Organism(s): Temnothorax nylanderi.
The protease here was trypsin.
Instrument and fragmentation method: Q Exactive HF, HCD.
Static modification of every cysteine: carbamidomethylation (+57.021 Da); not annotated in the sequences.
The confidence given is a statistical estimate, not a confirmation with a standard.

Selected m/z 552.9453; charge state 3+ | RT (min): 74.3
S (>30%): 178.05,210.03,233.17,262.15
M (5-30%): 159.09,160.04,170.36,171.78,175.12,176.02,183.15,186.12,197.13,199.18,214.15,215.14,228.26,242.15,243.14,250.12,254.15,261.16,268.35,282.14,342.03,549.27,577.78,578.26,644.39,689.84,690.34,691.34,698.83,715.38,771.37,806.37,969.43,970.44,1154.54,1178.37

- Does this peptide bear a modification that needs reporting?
  No, none.

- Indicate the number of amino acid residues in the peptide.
  It contains 14 residues.

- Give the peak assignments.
  a2 at 233.17; y2 at 262.15; y8 at 969.43; y7 at 806.37; y6 at 691.34; y1 at 175.12; y5 at 578.26; b2 at 261.16; b12-17^2 M+1 at 690.34; b12-17^2 at 689.84; y10 at 1154.54; y10^2 at 577.78; y12^2 at 698.83; y9^2 at 549.27

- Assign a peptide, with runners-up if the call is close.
  - FLEIGKYDLSNDSR	near certain

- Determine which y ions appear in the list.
  y1, y2, y5, y6, y7, y8, y9, y10 and y12.